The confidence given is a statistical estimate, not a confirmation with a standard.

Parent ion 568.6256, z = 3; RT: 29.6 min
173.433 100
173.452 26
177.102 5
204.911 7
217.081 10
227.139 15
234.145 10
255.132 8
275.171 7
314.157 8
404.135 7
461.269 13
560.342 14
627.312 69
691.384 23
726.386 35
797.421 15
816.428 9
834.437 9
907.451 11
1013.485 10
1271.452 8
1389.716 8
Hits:
1. (+26.02)-IRDTDVASEMVNLSK, high
Modified residues: an acetaldehyde adduct on the N-terminus; Error: -0.6 ppm; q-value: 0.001; Taxon: Clostridioides difficile; Precursor neutral mass: 1702.855 Da; Order not shown by the fragments: I1-D5, S8-E9, N12-L13, S14-K15
What each peak is:
- int. DT, 217.08
- y2, 234.15
- b5++, 314.16
- y4, 461.27
- y5, 560.34
- b5, 627.31
- y6, 691.38
- b6, 726.39
- b7, 797.42
- y8, 907.45
- b9, 1013.49

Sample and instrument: Sample source (organism): Clostridioides difficile 630. Sample conditions: strain: 630; material: cell lysate; extract: RNA-bait pull-down eluate (streptavidin beads). Protein cleavage by trypsin. Acquired on Orbitrap Fusion with HCD.